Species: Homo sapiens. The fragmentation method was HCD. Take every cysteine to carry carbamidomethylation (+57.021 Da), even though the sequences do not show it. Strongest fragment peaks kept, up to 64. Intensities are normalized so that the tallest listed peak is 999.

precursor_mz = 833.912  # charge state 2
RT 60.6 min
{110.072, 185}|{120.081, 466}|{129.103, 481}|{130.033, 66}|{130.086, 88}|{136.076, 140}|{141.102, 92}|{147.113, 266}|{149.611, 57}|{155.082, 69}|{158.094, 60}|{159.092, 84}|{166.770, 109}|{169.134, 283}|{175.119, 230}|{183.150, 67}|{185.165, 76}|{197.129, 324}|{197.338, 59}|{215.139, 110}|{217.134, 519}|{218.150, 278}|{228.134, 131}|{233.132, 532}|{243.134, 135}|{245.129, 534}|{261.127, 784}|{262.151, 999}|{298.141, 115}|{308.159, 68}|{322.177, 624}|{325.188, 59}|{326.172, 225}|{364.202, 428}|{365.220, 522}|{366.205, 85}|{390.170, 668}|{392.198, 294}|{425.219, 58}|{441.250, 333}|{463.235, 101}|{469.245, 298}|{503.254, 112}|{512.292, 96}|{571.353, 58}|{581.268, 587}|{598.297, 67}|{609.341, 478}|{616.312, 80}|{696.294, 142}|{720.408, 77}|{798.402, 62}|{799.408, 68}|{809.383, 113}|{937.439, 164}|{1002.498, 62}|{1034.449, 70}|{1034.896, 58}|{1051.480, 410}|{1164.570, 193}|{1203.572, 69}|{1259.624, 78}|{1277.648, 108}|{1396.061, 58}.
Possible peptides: {"M[Oxidation]LELLNQLDGFDSR": "confident"}
PTMs: oxidation on M1; Formula: C71H115N19O25S; Bond coverage: 10 of 13; Species: Homo sapiens
Explained peaks:
120.081 F immonium
158.094 y1-17
175.119 y1
197.129 b2-64
215.139 LE-28 internal
228.134 LN internal
233.132 a2
243.134 LE internal
261.127 b2
262.151 y2
326.172 b3-64
390.170 b3
503.254 b4
581.268 y5
696.294 y6
809.383 y7
937.439 y8
1034.449 y9-17
1051.480 y9
1164.570 y10
1277.648 y11